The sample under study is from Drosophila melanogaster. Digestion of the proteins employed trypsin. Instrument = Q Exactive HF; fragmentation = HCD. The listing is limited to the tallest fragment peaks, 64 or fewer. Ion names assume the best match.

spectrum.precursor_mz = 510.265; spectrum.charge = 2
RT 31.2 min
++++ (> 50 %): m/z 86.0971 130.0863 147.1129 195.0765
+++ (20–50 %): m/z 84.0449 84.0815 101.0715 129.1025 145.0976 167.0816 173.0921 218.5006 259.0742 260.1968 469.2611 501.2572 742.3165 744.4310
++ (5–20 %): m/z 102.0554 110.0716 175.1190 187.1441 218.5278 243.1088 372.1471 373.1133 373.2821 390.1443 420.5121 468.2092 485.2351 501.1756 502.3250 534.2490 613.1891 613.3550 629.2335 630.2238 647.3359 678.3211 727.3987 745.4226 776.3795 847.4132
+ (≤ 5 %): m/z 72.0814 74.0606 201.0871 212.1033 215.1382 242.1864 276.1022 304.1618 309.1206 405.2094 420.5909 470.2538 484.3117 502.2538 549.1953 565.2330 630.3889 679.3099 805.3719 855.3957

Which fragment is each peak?
147.1129 is y1, 260.1968 is y2, 373.2821 is y3, 502.3250 is y4, 630.3889 is y5, 744.4310 is y6, 276.1022 is b2, 390.1443 is b3, 129.1025 is y1-H2O, 130.0863 is y1-NH3, 242.1864 is y2-H2O, 484.3117 is y4-H2O, 613.3550 is y5-NH3, 727.3987 is y6-NH3, 212.1033 is b2-CH4SO, 259.0742 is b2-NH3, 373.1133 is b3-NH3, 501.1756 is b4-NH3, 629.2335 is b5-H2O, 630.2238 is b5-NH3, 742.3165 is b6-H2O, 855.3957 is b7-H2O, 101.0715 is a1, 501.2572 is p-H2O²⁺, 243.1088 is int(NQ), 485.2351 is int(NQEL), 84.0449 is imm(E-H2O), 84.0815 is imm(K-NH3), 86.0971 is imm(L/I), 102.0554 is imm(E)

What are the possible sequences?
1. QM(ox)NQELIK, probability 99%
Likely co-fragmented peptide: TAAEIETER, charge 2, m/z 510.25; its peaks: 173.0921 is b2, 175.1190 is y1, 304.1618 is y2, 405.2094 is y3, 647.3359 is y5, 776.3795 is y6, 847.4132 is y7